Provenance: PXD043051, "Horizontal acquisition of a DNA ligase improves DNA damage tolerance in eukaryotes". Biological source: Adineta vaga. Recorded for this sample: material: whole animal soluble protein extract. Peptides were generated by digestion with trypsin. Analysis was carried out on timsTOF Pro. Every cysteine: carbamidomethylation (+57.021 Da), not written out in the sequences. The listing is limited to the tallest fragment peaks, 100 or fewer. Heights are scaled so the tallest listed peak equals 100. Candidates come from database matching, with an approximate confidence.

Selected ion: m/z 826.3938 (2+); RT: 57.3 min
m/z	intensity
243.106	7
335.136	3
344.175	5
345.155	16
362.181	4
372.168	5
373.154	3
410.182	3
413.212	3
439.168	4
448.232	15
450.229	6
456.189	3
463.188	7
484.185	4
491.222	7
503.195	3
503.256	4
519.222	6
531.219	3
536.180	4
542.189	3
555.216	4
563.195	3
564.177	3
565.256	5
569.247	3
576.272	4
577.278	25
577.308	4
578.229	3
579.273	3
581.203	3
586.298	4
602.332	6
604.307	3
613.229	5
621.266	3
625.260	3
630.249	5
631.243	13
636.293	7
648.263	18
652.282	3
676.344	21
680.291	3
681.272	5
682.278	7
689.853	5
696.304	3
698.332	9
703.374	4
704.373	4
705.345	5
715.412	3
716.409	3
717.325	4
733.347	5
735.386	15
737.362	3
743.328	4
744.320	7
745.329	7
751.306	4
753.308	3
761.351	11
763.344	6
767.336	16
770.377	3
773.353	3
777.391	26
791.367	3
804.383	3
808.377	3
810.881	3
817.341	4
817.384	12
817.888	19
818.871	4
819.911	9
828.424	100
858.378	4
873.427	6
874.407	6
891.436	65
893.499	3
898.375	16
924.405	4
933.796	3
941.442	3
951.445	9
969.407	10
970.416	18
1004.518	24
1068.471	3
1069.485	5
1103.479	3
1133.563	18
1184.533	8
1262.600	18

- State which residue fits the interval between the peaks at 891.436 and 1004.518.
  With a residue mass of 113.084, leucine or isoleucine (L/I) matches the gap of 113.082.

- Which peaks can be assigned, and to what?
  m/z 448.232: y3+ +CLR
m/z 577.278: y4+ +E
m/z 676.344: y5+ +V
m/z 777.391: y6+ +T
m/z 891.436: y7+ +N
m/z 1004.518: y8+ +I
m/z 1133.563: y9+ +Q[Deamidated]
m/z 1262.600: y10+ +E
m/z 705.345: y11++ +F
m/z 243.106: b3+ +ANG
m/z 519.222: b5+ +FE
m/z 648.263: b6+ +Q[Deamidated]
m/z 761.351: b7+ +I
m/z 873.427: y7-H2O+
m/z 874.407: y7-NH3+
m/z 372.168: b4-H2O+
m/z 373.154: b4-NH3+
m/z 630.249: b6-H2O+
m/z 631.243: b6-NH3+
m/z 743.328: b7-H2O+
m/z 744.320: b7-NH3+
m/z 858.378: b8-NH3+
m/z 491.222: a5+
m/z 733.347: a7+
m/z 817.384: p-H2O++
m/z 817.888: p-NH3++

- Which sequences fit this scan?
  ANGFEQ[Deamidated]INTVECLR
Match confidence: very high, 99%

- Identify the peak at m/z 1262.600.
  m/z: 1262.600 | Ion: y10+ | Description: the last 10 residues (EQINTVECLR), charge 1+